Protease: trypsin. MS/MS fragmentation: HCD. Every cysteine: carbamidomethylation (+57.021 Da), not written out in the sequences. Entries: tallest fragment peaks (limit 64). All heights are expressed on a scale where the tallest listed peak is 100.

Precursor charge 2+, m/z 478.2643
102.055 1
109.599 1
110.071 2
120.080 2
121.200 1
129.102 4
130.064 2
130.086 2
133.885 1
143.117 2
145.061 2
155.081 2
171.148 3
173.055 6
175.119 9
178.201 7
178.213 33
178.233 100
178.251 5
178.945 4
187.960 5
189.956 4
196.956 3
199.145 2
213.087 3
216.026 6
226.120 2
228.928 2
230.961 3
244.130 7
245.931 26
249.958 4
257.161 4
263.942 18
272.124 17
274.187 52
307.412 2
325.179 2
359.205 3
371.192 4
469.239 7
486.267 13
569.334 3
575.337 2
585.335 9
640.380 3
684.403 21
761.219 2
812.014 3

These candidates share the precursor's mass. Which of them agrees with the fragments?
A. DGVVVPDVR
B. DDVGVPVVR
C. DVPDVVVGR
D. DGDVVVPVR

DGVVVPDVR, choice A. Number of matched b and y ions: 8 for A, 2 for B, 1 for C and 3 for D.

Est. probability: 0.99
Annotation:
145.061  a2
173.055  b2
175.119  y1
244.130  a3
257.161  y2-NH3
272.124  b3
274.187  y2
371.192  b4
469.239  y4-NH3
486.267  y4
585.335  y5
684.403  y6